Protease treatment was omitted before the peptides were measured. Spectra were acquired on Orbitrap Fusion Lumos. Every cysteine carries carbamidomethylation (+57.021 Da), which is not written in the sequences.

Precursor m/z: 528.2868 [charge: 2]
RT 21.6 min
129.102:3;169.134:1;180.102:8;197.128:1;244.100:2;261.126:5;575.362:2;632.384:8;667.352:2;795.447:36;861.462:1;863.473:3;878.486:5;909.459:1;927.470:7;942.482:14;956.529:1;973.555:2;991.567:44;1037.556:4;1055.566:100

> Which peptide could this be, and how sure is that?
* LM[Oxidation]YGGSKRK: 99%

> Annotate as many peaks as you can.
129.102 → y1-H2O
197.128 → b2-CH4SO
261.126 → b2
575.362 → y5
632.384 → y6
795.447 → y7
878.486 → y8-CH4SO
909.459 → b8
942.482 → y8
1055.566 → precursor

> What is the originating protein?
Src-like-adapter (SLA, Q13239), residues 256 to 264.

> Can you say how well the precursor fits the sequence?
Expected m/z 528.2870; deviation -0.3 ppm.